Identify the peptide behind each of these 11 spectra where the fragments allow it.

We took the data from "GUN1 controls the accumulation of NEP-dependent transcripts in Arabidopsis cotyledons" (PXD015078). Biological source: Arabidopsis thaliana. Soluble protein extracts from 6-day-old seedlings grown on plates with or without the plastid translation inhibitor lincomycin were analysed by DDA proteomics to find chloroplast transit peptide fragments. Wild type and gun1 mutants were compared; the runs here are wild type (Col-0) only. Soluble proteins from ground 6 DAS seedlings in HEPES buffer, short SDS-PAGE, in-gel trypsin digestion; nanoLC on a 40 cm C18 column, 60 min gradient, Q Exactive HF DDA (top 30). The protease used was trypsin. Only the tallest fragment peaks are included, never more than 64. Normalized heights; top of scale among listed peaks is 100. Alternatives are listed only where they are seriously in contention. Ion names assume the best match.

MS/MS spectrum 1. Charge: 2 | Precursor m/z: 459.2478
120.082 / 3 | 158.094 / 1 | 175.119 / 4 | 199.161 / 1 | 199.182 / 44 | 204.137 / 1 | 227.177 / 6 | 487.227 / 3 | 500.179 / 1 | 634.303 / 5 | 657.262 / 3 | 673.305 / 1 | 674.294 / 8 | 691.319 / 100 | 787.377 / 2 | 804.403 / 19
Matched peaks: {"175.119": "y1", "487.227": "y4", "634.303": "y5", "691.319": "y6", "804.403": "y7", "227.177": "b2", "158.094": "y1-NH3", "673.305": "y6-H2O", "674.294": "y6-NH3", "787.377": "y7-NH3", "199.182": "a2", "120.082": "imm(F)"}
Best match: IIGFD[-18.0106]NTR
Est. probability: 50%
Alternatives: IIGFDNT[-18.0106]R (confidence 35%)
Positional isomers that this scan does not fully resolve.

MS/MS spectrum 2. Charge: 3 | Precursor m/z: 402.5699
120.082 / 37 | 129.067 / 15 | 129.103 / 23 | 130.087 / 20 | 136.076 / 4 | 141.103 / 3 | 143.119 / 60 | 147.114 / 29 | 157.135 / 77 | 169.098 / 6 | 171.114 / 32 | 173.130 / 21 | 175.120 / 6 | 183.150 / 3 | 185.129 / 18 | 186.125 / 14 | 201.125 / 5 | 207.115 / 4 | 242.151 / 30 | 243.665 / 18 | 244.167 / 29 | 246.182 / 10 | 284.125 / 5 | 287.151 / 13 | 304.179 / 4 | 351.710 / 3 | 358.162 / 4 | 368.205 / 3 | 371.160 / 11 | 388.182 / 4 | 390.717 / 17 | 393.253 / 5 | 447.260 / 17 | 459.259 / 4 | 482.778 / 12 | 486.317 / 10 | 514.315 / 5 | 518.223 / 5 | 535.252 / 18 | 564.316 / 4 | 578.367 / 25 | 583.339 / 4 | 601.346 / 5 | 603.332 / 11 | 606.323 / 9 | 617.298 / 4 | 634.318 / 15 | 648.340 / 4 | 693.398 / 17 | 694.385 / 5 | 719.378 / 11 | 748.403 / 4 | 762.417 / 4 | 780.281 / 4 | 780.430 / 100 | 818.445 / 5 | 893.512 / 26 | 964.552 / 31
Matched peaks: {"147.114": "y1", "246.182": "y2", "393.253": "y3", "578.367": "y4", "693.398": "y5", "780.430": "y6", "390.717": "y6^2", "893.512": "y7", "447.260": "y7^2", "964.552": "y8", "482.778": "y8^2", "129.067": "b2", "242.151": "b3", "129.103": "y1-H2O", "130.087": "y1-NH3", "762.417": "y6-H2O", "143.119": "internal GI-CO", "157.135": "internal IA-CO", "171.114": "internal GI", "173.130": "internal LS-CO", "185.129": "internal IA", "201.125": "internal LS", "388.182": "internal SDK[+57.0215]", "535.252": "internal SDK[+57.0215]F", "120.082": "imm(F)"}
Best match: AGIALSDK[+57.0215]FVK
Est. probability: 75%
Alternatives: nothing close

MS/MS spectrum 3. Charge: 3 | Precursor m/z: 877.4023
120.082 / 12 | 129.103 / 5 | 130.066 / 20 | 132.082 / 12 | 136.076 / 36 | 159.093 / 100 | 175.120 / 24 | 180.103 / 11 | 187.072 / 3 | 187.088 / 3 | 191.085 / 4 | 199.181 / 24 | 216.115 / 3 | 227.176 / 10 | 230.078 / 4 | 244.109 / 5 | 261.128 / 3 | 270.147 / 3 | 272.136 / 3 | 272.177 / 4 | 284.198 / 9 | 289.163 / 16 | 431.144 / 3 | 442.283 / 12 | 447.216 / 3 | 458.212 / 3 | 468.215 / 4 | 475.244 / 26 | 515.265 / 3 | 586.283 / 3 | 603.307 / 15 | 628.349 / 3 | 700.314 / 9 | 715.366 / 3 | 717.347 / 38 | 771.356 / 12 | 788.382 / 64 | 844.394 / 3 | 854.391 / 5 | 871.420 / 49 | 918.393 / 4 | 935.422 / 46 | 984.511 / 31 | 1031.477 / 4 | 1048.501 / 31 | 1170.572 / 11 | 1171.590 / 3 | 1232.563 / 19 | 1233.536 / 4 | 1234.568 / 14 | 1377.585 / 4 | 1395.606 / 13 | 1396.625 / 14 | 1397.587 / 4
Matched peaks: {"175.120": "y1", "289.163": "y2", "475.244": "y3", "603.307": "y4", "717.347": "y5", "788.382": "y6", "935.422": "y7", "468.215": "y7^2", "1048.501": "y8", "1234.568": "y9", "227.176": "b2", "284.198": "b3", "628.349": "b6", "1232.563": "b12", "1395.606": "b13", "272.136": "y2-NH3", "458.212": "y3-NH3", "586.283": "y4-NH3", "700.314": "y5-NH3", "771.356": "y6-NH3", "871.420": "y7-CH4SO", "918.393": "y7-NH3", "984.511": "y8-CH4SO", "1031.477": "y8-NH3", "1377.585": "b13-H2O", "199.181": "a2", "187.072": "internal EG", "216.115": "internal GW-CO", "244.109": "internal GW", "261.128": "internal LM[+15.9949]", "431.144": "internal EGED", "136.076": "imm(Y)", "159.093": "imm(W)"}
Best match: LIGWGTSSEGEDYWLM[+15.9949]ANQWNR picked at isotope +1
Est. probability: 99%
Alternatives: nothing close
PTMs: oxidation on M16; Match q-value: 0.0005

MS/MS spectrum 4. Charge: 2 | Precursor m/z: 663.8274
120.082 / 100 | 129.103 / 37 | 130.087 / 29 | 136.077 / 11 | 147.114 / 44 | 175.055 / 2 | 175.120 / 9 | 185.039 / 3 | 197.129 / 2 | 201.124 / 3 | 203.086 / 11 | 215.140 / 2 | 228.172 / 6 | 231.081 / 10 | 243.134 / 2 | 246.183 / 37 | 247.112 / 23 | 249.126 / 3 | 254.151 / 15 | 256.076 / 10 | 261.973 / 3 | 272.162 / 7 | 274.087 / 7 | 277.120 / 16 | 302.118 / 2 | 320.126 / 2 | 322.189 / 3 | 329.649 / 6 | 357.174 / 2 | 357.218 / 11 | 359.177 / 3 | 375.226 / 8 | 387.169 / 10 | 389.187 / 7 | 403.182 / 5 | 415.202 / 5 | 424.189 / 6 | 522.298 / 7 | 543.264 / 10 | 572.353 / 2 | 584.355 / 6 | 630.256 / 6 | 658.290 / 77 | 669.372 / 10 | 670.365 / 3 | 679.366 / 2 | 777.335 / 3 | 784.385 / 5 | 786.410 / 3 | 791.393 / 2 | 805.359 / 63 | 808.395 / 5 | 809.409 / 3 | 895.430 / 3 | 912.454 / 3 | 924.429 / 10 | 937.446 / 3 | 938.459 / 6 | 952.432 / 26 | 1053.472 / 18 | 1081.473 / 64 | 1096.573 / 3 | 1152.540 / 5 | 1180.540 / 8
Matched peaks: {"147.114": "y1", "246.183": "y2", "375.226": "y3", "522.298": "y4", "669.372": "y5", "784.385": "y6", "912.454": "y7", "1096.573": "y9", "231.081": "b2", "302.118": "b3", "415.202": "b4", "543.264": "b5", "658.290": "b6", "805.359": "b7", "952.432": "b8", "1081.473": "b9", "1180.540": "b10", "129.103": "y1-H2O", "130.087": "y1-NH3", "228.172": "y2-H2O", "357.218": "y3-H2O", "895.430": "y7-NH3", "203.086": "a2", "924.429": "a8", "1053.472": "a9", "1152.540": "a10", "249.126": "internal FE-CO", "277.120": "internal FE", "424.189": "internal FFE", "120.082": "imm(F)"}
Best match: M[+15.9949]T[-18.0106]ALQDFFEVK
Est. probability: 90%
Alternatives: nothing close
PTMs: oxidation on M1 and dehydration on T2; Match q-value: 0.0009

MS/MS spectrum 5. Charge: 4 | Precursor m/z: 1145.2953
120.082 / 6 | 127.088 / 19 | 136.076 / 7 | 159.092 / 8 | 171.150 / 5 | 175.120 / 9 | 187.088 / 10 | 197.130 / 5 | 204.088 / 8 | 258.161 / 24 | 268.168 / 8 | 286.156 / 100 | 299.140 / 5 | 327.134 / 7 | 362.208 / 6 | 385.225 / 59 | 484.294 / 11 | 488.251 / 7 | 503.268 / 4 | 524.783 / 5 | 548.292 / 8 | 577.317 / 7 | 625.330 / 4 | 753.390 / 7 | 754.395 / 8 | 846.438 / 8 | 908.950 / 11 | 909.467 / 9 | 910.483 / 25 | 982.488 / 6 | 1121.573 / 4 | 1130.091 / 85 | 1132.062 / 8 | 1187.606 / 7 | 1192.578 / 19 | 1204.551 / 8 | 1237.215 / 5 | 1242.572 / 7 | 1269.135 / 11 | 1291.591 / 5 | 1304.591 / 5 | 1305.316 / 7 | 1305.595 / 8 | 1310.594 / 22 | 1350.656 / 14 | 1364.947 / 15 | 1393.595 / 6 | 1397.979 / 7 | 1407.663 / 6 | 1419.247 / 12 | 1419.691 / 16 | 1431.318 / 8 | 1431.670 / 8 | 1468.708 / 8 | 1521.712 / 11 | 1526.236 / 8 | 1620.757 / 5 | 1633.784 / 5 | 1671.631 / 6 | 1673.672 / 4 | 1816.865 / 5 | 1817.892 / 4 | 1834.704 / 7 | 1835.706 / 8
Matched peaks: {"175.120": "y1", "488.251": "y4", "524.783": "y9^2", "753.390": "y13^2", "846.438": "y14^2", "910.483": "y15^2", "1130.091": "y19^2", "1187.606": "y20^2", "1269.135": "y21^2", "1350.656": "y22^2", "1468.708": "y24^2", "1526.236": "y25^2", "1204.551": "y30^3", "1242.572": "y31^3", "1291.591": "y32^3", "1310.594": "y33^3", "1364.947": "y34^3", "1397.979": "y35^3", "286.156": "b2", "385.225": "b3", "484.294": "b4", "1121.573": "y19-NH3^2", "258.161": "a2", "197.130": "internal PV", "299.140": "internal YY-CO", "327.134": "internal YY", "362.208": "internal VVY", "548.292": "internal WVVY", "754.395": "internal PVQDKW", "120.082": "imm(F)", "136.076": "imm(Y)", "159.092": "imm(W)"}
Best match: VWVVYGFNGC[+57.0215]EVDDVHYYDPVQDKWTQVETFGVRPSER picked at isotope +2
Est. probability: 95%
Alternatives: nothing close
PTMs: carbamidomethylation on C10; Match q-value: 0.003

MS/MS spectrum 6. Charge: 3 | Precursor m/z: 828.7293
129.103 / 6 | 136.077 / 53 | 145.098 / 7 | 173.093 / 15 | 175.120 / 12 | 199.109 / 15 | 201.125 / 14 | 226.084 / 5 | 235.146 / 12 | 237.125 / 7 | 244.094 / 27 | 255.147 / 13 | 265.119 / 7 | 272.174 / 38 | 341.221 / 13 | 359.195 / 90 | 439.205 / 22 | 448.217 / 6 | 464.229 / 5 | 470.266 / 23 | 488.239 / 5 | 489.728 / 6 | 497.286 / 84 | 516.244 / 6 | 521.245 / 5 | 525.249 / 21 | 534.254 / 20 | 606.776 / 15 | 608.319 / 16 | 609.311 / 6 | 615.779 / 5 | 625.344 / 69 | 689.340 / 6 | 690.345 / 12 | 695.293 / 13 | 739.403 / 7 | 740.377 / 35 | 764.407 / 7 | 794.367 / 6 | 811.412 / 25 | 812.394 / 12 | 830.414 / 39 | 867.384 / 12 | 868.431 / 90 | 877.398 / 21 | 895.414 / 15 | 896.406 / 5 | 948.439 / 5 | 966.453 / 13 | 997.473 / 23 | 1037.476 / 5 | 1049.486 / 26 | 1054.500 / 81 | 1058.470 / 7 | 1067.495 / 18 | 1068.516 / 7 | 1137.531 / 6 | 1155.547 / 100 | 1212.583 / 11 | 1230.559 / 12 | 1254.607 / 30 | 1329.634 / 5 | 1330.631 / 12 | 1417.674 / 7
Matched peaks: {"175.120": "y1", "272.174": "y2", "497.286": "y4", "625.344": "y5", "740.377": "y6", "811.412": "y7", "868.431": "y8", "997.473": "y9", "1054.500": "y10", "1155.547": "y11", "1254.607": "y12", "1417.674": "y13", "173.093": "b2", "464.229": "b5", "867.384": "b9", "966.453": "b10", "1067.495": "b11", "534.254": "b11^2", "1230.559": "b12", "615.779": "b12^2", "1329.634": "b13", "255.147": "y2-NH3", "608.319": "y5-NH3", "1037.476": "y10-NH3", "1137.531": "y11-H2O", "948.439": "b10-H2O", "1049.486": "b11-H2O", "525.249": "b11-H2O^2", "606.776": "b12-H2O^2", "145.098": "a2", "199.109": "internal TP", "201.125": "internal VT", "237.125": "internal TY-CO", "244.094": "internal DQ", "265.119": "internal TY", "136.077": "imm(Y)"}
Best match: ATPGHTAGC[+71.0371]VTYVTGEGADQPQPR
Est. probability: 50%
Alternatives: nothing close

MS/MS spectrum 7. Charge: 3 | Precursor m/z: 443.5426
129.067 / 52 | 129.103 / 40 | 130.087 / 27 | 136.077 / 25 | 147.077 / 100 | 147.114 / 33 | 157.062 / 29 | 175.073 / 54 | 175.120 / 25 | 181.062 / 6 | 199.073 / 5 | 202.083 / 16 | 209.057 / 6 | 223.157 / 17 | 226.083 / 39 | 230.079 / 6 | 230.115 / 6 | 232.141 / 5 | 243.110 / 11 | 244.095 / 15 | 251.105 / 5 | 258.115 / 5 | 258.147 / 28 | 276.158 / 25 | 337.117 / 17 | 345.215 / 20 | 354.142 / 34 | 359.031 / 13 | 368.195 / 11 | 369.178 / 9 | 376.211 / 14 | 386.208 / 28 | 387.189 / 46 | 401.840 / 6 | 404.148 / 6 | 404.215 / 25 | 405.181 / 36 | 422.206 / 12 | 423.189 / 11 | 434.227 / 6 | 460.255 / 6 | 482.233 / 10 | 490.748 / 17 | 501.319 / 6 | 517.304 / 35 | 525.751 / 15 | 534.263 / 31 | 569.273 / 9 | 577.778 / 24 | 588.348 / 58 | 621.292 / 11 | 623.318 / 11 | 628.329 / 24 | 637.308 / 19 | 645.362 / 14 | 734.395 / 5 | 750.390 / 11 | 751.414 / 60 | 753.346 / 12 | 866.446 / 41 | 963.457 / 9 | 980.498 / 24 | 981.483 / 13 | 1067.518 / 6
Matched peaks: {"147.114": "y1", "345.215": "y3", "501.319": "y4", "588.348": "y5", "751.414": "y6", "376.211": "y6^2", "866.446": "y7", "980.498": "y8", "490.748": "y8^2", "1067.518": "y9", "534.263": "y9^2", "577.778": "y10^2", "621.292": "y11^2", "175.073": "b2", "129.103": "y1-H2O", "130.087": "y1-NH3", "734.395": "y6-NH3", "963.457": "y8-NH3", "482.233": "y8-NH3^2", "525.751": "y9-NH3^2", "569.273": "y10-NH3^2", "157.062": "b2-H2O", "244.095": "b3-H2O", "147.077": "a2", "202.083": "internal SN", "230.079": "internal ND", "251.105": "internal YS", "136.077": "imm(Y)"}
Best match: SSSSNDYSRPTK
Est. probability: 99%
Alternatives: nothing close
PTMs: none; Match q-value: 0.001

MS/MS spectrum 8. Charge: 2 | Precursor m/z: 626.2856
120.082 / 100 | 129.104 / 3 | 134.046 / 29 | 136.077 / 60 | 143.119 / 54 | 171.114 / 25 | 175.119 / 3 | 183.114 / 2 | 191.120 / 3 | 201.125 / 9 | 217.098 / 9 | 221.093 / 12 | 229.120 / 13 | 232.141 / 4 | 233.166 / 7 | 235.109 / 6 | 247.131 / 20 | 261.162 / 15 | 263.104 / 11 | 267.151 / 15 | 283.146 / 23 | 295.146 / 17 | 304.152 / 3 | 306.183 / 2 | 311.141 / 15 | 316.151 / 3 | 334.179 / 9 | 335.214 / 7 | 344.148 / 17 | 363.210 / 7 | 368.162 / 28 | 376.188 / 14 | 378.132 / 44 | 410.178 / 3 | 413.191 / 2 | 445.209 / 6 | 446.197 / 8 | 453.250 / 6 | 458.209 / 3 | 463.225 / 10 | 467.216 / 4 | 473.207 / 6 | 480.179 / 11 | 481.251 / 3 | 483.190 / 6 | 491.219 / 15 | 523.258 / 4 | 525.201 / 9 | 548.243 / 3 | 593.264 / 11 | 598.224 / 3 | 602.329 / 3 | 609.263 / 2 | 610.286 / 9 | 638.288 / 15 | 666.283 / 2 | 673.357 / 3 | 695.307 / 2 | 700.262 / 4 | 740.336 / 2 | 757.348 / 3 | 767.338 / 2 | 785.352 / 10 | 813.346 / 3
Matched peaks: {"134.046": "y1", "247.131": "y2", "304.152": "y3", "467.216": "y4", "263.104": "b2", "378.132": "b3", "491.219": "b4", "638.288": "b5", "785.352": "b6", "229.120": "y2-H2O", "473.207": "b4-H2O", "767.338": "b6-H2O", "235.109": "a2", "463.225": "a4", "143.119": "internal GI-CO", "171.114": "internal GI", "221.093": "internal YG", "233.166": "internal LF-CO", "261.162": "internal LF", "267.151": "internal FF-CO", "283.146": "internal FY-CO", "295.146": "internal FF", "311.141": "internal FY", "334.179": "internal YGI", "344.148": "internal DDL", "368.162": "internal FYG", "376.188": "internal DLF", "458.209": "internal FFY", "481.251": "internal FYGI", "523.258": "internal DLFF", "120.082": "imm(F)", "136.077": "imm(Y)"}
Best match: FDDLFFYGID
Est. probability: 99%
Alternatives: nothing close
PTMs: none; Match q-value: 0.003

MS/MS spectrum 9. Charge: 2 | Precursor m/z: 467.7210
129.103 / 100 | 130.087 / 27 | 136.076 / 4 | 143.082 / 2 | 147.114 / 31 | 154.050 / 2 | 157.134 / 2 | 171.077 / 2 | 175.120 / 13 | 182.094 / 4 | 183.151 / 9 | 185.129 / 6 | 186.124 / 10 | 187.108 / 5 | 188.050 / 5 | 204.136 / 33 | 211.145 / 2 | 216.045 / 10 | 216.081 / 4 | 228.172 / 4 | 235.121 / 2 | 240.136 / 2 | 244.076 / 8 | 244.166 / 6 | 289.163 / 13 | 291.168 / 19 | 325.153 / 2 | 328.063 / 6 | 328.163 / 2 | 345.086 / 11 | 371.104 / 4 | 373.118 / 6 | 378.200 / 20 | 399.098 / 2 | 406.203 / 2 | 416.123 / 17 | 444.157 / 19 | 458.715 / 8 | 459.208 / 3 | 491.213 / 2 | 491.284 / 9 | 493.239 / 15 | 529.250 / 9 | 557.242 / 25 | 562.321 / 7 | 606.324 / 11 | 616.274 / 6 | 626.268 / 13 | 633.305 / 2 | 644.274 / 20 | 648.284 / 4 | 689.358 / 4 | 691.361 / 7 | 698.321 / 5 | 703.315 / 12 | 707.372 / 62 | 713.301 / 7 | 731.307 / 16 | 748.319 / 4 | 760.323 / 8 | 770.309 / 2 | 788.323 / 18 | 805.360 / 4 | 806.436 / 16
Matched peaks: no assignments
Best match: none found

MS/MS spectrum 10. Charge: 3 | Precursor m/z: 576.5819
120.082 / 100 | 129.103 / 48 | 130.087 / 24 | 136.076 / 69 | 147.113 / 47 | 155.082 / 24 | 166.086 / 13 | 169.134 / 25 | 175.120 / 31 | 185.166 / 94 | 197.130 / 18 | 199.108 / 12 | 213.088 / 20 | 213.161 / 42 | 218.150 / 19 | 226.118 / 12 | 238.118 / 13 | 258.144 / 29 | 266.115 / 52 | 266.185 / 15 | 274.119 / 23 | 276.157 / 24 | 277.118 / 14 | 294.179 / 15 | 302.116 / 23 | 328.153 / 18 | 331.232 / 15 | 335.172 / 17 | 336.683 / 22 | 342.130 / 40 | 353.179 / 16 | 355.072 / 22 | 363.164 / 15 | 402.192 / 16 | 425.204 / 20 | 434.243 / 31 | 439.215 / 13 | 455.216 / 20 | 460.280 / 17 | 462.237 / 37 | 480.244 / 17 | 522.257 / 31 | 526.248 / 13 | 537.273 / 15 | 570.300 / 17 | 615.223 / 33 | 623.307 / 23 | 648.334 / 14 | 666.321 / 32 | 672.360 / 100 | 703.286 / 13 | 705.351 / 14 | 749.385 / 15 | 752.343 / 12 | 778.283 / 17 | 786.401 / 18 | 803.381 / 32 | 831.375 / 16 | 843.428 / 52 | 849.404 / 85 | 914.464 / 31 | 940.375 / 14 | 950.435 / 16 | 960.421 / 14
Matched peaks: {"175.120": "y1", "537.273": "y4", "666.321": "y5", "803.381": "y6", "402.192": "y6^2", "950.435": "y7", "615.223": "b6", "778.283": "b7", "155.082": "b2-CH4SO", "226.118": "b3-CH4SO", "363.164": "internal QFS", "120.082": "imm(F)", "136.076": "imm(Y)"}
Best match: M[+15.9949]AAD[-18.0106]NNYFHEQFSR
Est. probability: 35%
Alternatives: nothing close

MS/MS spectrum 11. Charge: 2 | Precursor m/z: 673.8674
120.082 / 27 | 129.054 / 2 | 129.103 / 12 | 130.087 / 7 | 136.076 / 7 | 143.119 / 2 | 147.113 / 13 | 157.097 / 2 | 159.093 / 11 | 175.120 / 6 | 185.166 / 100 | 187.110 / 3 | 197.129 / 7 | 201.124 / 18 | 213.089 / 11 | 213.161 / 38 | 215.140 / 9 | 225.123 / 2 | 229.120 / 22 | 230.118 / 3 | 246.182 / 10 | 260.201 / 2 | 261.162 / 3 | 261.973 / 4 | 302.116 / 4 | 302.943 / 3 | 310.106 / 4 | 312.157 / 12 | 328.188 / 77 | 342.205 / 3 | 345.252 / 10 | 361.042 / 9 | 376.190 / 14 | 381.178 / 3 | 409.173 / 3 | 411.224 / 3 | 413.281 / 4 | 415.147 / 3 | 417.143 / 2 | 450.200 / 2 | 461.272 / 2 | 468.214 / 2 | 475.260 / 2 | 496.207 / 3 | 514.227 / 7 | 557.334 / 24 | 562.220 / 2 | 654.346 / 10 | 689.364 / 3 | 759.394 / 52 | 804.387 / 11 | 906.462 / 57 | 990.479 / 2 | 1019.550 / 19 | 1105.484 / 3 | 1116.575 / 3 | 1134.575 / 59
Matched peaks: {"147.113": "y1", "246.182": "y2", "345.252": "y3", "557.334": "y5", "759.394": "y7", "906.462": "y8", "1019.550": "y9", "1134.575": "y10", "213.161": "b2", "328.188": "b3", "129.103": "y1-H2O", "130.087": "y1-NH3", "654.346": "y6-H2O", "1116.575": "y10-H2O", "185.166": "a2", "201.124": "internal ID-CO", "213.089": "internal S[+27.9949]P", "229.120": "internal ID", "261.162": "internal LF", "312.157": "internal PDV", "342.205": "internal IDL", "376.190": "internal DLF", "411.224": "internal PDVV", "415.147": "internal SS[+27.9949]PD", "120.082": "imm(F)"}
Best match: VIDLFSS[+27.9949]PDVVK
Est. probability: 70%
Alternatives: VIDLFS[+27.9949]SPDVVK (confidence 20%)
Positional isomers that this scan does not fully resolve.